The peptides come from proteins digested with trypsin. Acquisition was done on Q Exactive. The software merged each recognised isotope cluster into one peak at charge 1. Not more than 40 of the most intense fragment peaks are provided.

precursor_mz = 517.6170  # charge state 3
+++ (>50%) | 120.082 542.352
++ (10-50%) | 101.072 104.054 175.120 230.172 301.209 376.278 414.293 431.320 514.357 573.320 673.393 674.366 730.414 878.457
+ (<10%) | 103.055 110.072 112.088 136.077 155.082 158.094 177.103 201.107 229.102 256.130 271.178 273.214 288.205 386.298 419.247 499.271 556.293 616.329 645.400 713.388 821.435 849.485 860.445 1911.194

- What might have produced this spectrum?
  (tmt)-ALQMGFTGPMLR
Estimated confidence: high

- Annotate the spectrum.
  120.082 is imm. F, 542.352 is b3, 414.293 is b2, 730.414 is b5, 104.054 is imm. M, 573.320 is y5, 301.209 is b1, 674.366 is y6, 175.120 is y1, 230.172 is cleaved tag, 878.457 is y8, 673.393 is b4, 514.357 is a3, 101.072 is imm. Q, 821.435 is y7, 273.214 is a1, 386.298 is a2, 419.247 is y3, 556.293 is y5-NH3, 155.082 is int. GP, 229.102 is int. PM, 499.271 is y4-NH3, 713.388 is b5-NH3, 288.205 is y2, 271.178 is y2-NH3, 158.094 is y1-NH3, 201.107 is int. PM-CO, 256.130 is int. TGP, 112.088 is imm. R-NH3, 645.400 is a4